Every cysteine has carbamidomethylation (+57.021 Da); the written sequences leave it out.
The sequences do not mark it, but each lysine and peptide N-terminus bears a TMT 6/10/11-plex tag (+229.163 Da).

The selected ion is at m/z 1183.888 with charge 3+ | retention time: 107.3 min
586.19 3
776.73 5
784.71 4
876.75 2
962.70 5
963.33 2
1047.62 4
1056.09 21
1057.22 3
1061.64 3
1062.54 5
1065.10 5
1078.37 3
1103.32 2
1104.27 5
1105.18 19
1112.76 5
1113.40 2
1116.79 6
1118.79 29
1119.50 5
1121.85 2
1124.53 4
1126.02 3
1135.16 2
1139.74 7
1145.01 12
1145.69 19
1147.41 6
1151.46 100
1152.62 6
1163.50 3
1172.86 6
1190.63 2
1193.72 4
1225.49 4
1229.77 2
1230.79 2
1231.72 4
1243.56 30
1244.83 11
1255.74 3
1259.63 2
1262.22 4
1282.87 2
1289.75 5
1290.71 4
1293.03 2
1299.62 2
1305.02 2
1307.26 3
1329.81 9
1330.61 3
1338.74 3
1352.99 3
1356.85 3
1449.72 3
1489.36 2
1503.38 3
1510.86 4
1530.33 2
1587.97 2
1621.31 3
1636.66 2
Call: AEGAGTEEEGT(ph)PKES(ph)EPQAAADATEVK (prob. 0.65); alternatively AEGAGT(ph)EEEGT(ph)PKESEPQAAADATEVK (prob. 0.10); alternatively AEGAGT(ph)EEEGTPKES(ph)EPQAAADATEVK (prob. 0.10); alternatively anything else (prob. 0.15)
Localization is not certain.
Protein: Brain acid soluble protein 1 (Basp1, Q91XV3) | Location: 26-52 | Protein's organism: Mus musculus
Fragment ions for the leading candidate:
y5 776.73
y7 962.70
y16-H3PO4++ 1056.09
y16++ 1105.18
prec-H3PO4+++ 1151.46
b11-H3PO4 1243.56
y11 1329.81
y11 isotope 1330.61
b22-H3PO4++ 1338.74
b25-H3PO4++ 1489.36
b26++ 1587.97

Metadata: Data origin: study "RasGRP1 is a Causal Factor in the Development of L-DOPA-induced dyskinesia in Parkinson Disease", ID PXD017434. The sample under study is from Mus musculus. The sample: material: striatum; treatment: L-DOPA; extract: phosphopeptide enrichment (Fe-NTA). Protease used: trypsin. The instrument in this experiment was Orbitrap Fusion; ions were fragmented by CID. Low-resolution MS/MS; allow 0.5 m/z on fragment masses.